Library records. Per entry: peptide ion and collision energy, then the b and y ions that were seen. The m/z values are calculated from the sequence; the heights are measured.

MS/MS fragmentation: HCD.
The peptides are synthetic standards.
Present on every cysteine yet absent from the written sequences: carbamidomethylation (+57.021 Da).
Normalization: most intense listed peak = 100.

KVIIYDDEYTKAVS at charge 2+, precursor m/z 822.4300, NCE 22
228.171 <3> b2+
341.255 <6> b3+
404.250 <3> y4+
454.339 <9> b4+
505.298 <2> y5+
617.402 <4> b5+
684.856 <7> b11++
720.374 <48> b12++
732.429 <3> b6+
769.909 <100> b13++
797.404 <3> y7+
847.456 <3> b7+
912.431 <2> y8+
976.499 <3> b8+
1027.458 <3> y9+
1139.562 <5> b9+
1190.521 <9> y10+
1240.610 <6> b10+
1303.605 <5> y11+
1368.705 <2> b11+
1416.689 <5> y12+
1515.758 <2> y13+

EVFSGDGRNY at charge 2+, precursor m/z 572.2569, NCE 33
182.081 <28> y1+
229.118 <30> b2+
296.124 <4> y2+
376.187 <4> b3+
458.201 <3> y8++
481.720 <7> b9++
509.247 <39> y4+
624.274 <24> y5+
681.295 <72> y6+
768.327 <100> y7+
915.396 <87> y8+

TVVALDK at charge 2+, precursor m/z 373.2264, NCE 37
147.113 <53> y1+
201.123 <34> b2+
262.140 <100> y2+
300.192 <1> b3+
375.224 <38> y3+
446.261 <41> y4+
545.329 <23> y5+
644.398 <1> y6+

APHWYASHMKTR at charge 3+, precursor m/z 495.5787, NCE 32
169.097 <14> b2+
175.119 <19> y1+
268.155 <5> y4++
276.167 <12> y2+
306.156 <15> b3+
336.684 <28> y5++
380.200 <14> y6++
404.262 <46> y3+
415.719 <19> y7++
475.717 <3> b8++
492.235 <3> b4+
497.250 <62> y8++
535.302 <75> y4+
590.290 <100> y9++
605.285 <1> b10++
655.299 <4> b5+
658.819 <48> y10++
672.361 <17> y5+
707.346 <4> y11++
726.336 <2> b6+
759.393 <18> y6+
813.368 <5> b7+
830.430 <28> y7+
993.493 <27> y8+
1179.573 <8> y9+

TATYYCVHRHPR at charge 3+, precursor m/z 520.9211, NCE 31
173.092 <21> b2+
175.119 <3> y1+
272.172 <2> y2+
481.249 <14> y7++
562.780 <33> y8++
644.312 <29> y9++
694.836 <100> y10++
730.354 <16> y11++

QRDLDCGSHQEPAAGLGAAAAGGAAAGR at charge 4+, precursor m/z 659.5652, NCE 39
175.119 <14> y1+
232.140 <5> y2+
285.167 <2> b2+
303.178 <8> y3+
374.215 <13> y4+
442.855 <2> b11+++
445.252 <7> y5+
475.205 <2> b12+++
502.273 <25> y6+
535.228 <3> b9++
541.571 <4> b15+++
559.295 <85> y7+
598.273 <4> b17+++
599.257 <8> b10++
628.305 <10> b5+
630.332 <50> y8+
663.778 <51> b11++
701.369 <31> y9+
712.305 <6> b12++
747.823 <33> b13++
772.406 <18> y10+
783.342 <18> b14++
811.852 <100> b15++
843.443 <3> y11+
868.394 <9> b16++
896.905 <33> b17++
900.465 <5> y12+
932.424 <11> b18++
1004.474 <2> y23++
1069.448 <4> b9+
1197.507 <3> b10+
1326.549 <6> b11+

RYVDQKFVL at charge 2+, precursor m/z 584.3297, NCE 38
132.102 <3> y1+
231.170 <7> y2+
267.637 <1> b4++
320.172 <6> b2+
331.666 <1> b5++
395.714 <2> b6++
419.240 <18> b3+
469.248 <42> b7++
506.334 <1> y4+
518.782 <7> b8++
534.267 <100> b4+
662.326 <42> b5+
790.421 <30> b6+
937.489 <3> b7+
1036.557 <1> b8+

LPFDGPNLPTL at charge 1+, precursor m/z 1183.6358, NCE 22
330.202 <3> y3+
443.286 <1> y4+
473.239 <1> b4+
530.261 <1> b5+
627.314 <1> b6+
654.382 <8> y6+
711.404 <18> y7+
741.357 <11> b7+
826.430 <15> y8+
854.441 <100> b8+
951.493 <2> b9+
973.499 <5> y9+
1052.541 <9> b10+
1070.552 <6> y10+

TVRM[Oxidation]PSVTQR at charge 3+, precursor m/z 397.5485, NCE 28
175.119 <13> y1+
179.116 <2> b3++
201.123 <15> b2+
202.616 <5> y3++
252.150 <1> y4++
252.634 <15> b4++
301.160 <3> b5++
303.178 <12> y2+
344.193 <5> y6++
344.676 <19> b6++
357.224 <8> b3+
394.210 <1> b7++
404.225 <100> y3+
417.711 <1> y7++
444.734 <1> b8++
495.761 <79> y8++
503.294 <90> y4+
545.295 <20> y9++
590.326 <14> y5+
601.313 <1> b5+
687.378 <9> y6+
688.345 <10> b6+
787.413 <2> b7+
834.414 <1> y7+